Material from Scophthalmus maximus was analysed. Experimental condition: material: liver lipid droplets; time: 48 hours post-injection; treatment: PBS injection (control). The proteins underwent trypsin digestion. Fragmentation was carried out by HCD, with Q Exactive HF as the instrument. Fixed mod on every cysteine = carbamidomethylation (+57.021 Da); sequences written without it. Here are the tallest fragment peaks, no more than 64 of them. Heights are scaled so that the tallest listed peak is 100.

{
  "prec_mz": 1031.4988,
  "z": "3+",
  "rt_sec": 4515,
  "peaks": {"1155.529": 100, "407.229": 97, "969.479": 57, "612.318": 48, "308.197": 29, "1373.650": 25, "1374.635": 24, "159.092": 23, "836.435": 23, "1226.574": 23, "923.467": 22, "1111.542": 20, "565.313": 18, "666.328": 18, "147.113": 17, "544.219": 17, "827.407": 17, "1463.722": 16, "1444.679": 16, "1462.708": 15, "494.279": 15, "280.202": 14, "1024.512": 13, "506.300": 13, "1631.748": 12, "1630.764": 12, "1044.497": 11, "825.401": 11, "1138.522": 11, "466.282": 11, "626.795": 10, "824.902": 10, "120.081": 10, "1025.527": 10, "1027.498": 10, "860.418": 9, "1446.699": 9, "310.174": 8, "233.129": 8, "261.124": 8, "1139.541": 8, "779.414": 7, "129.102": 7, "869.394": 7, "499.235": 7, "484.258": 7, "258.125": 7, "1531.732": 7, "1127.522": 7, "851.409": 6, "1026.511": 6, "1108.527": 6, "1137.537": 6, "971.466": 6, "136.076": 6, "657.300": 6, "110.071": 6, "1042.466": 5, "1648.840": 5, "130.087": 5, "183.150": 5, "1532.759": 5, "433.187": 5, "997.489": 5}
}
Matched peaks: y1+ (147.113), y2+ (310.174), y3+ (407.229), y4+ (506.300), y5+ (666.328), y6+ (779.414), y7+ (836.435), y8+ (923.467), y9+ (1024.512), y10+ (1111.542), y11+ (1226.574), y12+ (1373.650), y13+ (1444.679), y14+ (1630.764), y17++ (969.479), b5+ (484.258), b6+ (612.318), b8+ (869.394), b11+ (1155.529), b14+ (1462.708), y1-H2O+ (129.102), y1-NH3+ (130.087), a2+ (183.150), int PY-CO (233.129), int WA (258.125), int PY (261.124), int PPI (308.197), int PPIW (494.279), int PMAAQ (499.235), int PCTGQ (544.219), int PPIWA (565.313), immonium F (120.081), immonium Y (136.076), immonium W (159.092), b14+ 13C (1463.722)
Match: LPMAAQPCTGQPPIWAFDSTSGLCVPYK
Match probability: 0.99
Mass error: +4.5 ppm | Backbone bonds with an ion: 18 of 27 | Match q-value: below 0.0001 | Measured neutral mass: 3091.475 Da